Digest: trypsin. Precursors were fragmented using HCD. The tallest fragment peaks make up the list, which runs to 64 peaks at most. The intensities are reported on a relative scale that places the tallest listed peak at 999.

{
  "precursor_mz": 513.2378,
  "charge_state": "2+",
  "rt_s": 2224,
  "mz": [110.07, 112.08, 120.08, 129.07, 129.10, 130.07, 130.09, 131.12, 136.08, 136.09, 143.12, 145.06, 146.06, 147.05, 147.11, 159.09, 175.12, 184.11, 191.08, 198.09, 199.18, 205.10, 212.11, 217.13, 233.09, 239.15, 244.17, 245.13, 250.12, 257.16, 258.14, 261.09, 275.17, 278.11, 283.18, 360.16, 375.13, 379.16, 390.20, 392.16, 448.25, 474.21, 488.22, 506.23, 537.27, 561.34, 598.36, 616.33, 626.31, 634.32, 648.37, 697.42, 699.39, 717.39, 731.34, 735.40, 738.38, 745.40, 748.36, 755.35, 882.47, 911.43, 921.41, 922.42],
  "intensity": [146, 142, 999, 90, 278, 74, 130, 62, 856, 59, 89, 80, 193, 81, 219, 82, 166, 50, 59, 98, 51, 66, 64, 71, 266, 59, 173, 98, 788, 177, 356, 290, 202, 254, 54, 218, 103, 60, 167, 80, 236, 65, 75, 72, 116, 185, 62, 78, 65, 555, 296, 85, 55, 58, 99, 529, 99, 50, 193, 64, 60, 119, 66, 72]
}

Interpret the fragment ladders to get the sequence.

Precursor (2+) at m/z 513.2378: neutral mass 1024.461 Da.

y series from the C-terminal end, starting value H2O + H+ (19.018):
y1 147.11: +128.09 = K
y2 275.17: +128.06 = Q
y3 390.20: +115.03 = D
y4 537.27: +147.07 = F
y5 634.32: +97.05 = P
y6 748.36: +114.04 = N
y7 911.43: +163.07 = Y
MH+ - last y ion: 114.04 = N

b ions: N-terminus first, starting mass one proton (1.007):
b2 278.11: +277.10 = a gap that may be N + Y (this step gives no order)
b3 392.16: +114.05 = N

The peptide in the match is NYNPFDQK, at 1024.461 Da by calculation.

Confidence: 0.99
Peaks accounted for:
120.08,immonium F
129.10,y1-H2O
130.09,y1-NH3
136.08,immonium Y
147.11,y1
184.11,internal NP-CO
212.11,internal NP
217.13,internal PF-CO
245.13,internal PF
250.12,a2
257.16,y2-H2O
258.14,y2-NH3
261.09,b2-NH3
275.17,y2
278.11,b2
360.16,internal PFD
375.13,b3-NH3
390.20,y3
392.16,b3
488.22,internal PFDQ
537.27,y4
634.32,y5
731.34,y6-NH3
748.36,y6
911.43,y7